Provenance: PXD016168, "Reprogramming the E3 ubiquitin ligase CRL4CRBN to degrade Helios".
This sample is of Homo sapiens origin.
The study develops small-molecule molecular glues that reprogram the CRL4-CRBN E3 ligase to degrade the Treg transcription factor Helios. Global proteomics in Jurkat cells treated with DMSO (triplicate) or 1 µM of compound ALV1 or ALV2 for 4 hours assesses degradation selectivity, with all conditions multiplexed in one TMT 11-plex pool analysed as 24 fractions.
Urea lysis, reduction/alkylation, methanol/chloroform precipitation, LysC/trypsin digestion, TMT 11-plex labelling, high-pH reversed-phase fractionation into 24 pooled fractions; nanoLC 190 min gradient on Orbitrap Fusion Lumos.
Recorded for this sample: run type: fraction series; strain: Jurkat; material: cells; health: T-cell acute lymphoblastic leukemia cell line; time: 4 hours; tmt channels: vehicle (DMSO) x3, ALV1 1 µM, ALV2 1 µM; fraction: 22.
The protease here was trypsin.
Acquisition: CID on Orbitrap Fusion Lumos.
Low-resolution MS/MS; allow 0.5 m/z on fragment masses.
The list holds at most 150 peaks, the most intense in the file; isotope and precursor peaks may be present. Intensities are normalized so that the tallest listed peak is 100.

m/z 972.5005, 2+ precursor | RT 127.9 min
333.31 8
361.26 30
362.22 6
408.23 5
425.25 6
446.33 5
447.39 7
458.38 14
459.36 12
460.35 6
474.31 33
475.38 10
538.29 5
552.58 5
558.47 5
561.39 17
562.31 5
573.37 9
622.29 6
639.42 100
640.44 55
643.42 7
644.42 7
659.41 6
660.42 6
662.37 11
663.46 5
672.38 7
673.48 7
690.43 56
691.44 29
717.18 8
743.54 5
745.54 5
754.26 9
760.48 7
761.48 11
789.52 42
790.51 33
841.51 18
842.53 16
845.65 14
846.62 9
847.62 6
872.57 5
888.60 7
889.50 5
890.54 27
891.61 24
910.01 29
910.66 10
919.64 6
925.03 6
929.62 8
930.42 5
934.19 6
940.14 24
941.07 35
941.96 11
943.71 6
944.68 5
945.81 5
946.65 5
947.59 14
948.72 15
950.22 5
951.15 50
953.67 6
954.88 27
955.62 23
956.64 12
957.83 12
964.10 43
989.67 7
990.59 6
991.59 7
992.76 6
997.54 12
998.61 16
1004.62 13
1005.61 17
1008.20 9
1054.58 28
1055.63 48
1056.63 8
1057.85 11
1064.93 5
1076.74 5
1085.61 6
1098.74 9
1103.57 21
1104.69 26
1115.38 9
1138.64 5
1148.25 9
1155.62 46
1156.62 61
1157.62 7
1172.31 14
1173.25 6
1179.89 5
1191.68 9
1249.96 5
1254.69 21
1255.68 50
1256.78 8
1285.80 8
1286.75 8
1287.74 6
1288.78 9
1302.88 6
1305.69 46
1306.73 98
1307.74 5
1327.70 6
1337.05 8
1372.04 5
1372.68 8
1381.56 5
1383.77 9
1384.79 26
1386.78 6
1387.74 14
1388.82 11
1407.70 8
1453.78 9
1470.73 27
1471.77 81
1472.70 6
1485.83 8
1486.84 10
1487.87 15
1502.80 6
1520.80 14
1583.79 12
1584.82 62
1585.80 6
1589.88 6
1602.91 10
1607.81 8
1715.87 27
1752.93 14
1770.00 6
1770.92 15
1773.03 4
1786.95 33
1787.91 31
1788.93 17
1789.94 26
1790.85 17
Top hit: [+229.1629]-MISEVTGGVSDTISYR - 99%
Molecular formula: C80[13C]4H139N20[15N]O29S
Calculated monoisotopic mass: 1942.9873 Da
Share of listed intensity explained: 33%
Backbone bonds with an ion: 13 of 15
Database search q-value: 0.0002
Taxon: Homo sapiens
Measured neutral mass: 1942.986 Da
Residues the ladder does not order: S10-D11, S14-Y15
What each peak is:
333.31: a1
361.26: b1
362.22: b1 iso1
408.23: y3-NH3
425.25: y3
446.33: a2
474.31: b2
475.38: b2 iso1
538.29: y4
561.39: b3
562.31: b3 iso1
622.29: y5-NH3
639.42: y5
640.44: y5 iso1
662.37: a4
672.38: b4-H2O
690.43: b4
691.44: b4 iso1
761.48: a5
789.52: b5
841.51: y7
872.57: b6-H2O
890.54: b6
919.64: a7
929.62: b7-H2O
930.42: b7-H2O iso1
947.59: b7
997.54: y9
1004.62: b8
1054.58: y10
1085.61: b9-H2O
1103.57: b9
1138.64: y11-NH3
1155.62: y11
1254.69: y12
1305.69: b11
1383.77: y13
1470.73: y14
1583.79: y15
1770.00: b15